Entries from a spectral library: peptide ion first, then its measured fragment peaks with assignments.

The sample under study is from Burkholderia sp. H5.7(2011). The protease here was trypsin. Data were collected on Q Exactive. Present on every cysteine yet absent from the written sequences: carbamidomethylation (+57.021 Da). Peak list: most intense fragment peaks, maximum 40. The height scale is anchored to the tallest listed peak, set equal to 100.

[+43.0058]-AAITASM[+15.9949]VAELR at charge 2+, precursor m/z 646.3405
m/z=110.072 abundance=7
m/z=115.051 abundance=43 annotation=b1
m/z=120.081 abundance=41
m/z=129.103 abundance=14
m/z=136.076 abundance=14
m/z=157.134 abundance=14 annotation=int(AI-CO)
m/z=158.093 abundance=11 annotation=a2
m/z=159.092 abundance=8
m/z=175.119 abundance=28 annotation=y1
m/z=185.129 abundance=7 annotation=int(AI)
m/z=186.088 abundance=100 annotation=b2
m/z=197.129 abundance=8 annotation=int(IT-H2O)
m/z=215.140 abundance=14 annotation=int(IT)
m/z=268.165 abundance=11 annotation=int(AIT-H2O)
m/z=271.177 abundance=29 annotation=a3
m/z=286.176 abundance=9 annotation=int(AIT)
m/z=288.203 abundance=30 annotation=y2
m/z=299.172 abundance=35 annotation=b3
m/z=357.215 abundance=7 annotation=int(AITA)
m/z=382.209 abundance=30 annotation=b4-H2O
m/z=400.220 abundance=16 annotation=b4
m/z=417.247 abundance=19 annotation=y3
m/z=435.238 abundance=10
m/z=453.247 abundance=16 annotation=b5-H2O
m/z=471.254 abundance=7 annotation=b5
m/z=488.287 abundance=24 annotation=y4
m/z=587.353 abundance=18 annotation=y5
m/z=620.320 abundance=7
m/z=643.329 abundance=6
m/z=670.391 abundance=7 annotation=y6-CH4SO
m/z=734.390 abundance=9 annotation=y6
m/z=756.417 abundance=6
m/z=757.421 abundance=44 annotation=y7-CH4SO
m/z=821.419 abundance=34 annotation=y7
m/z=828.459 abundance=39 annotation=y8-CH4SO
m/z=885.473 abundance=8
m/z=892.457 abundance=34 annotation=y8
m/z=929.507 abundance=85 annotation=y9-CH4SO
m/z=993.505 abundance=62 annotation=y9
m/z=1239.632 abundance=9
Probability: 90%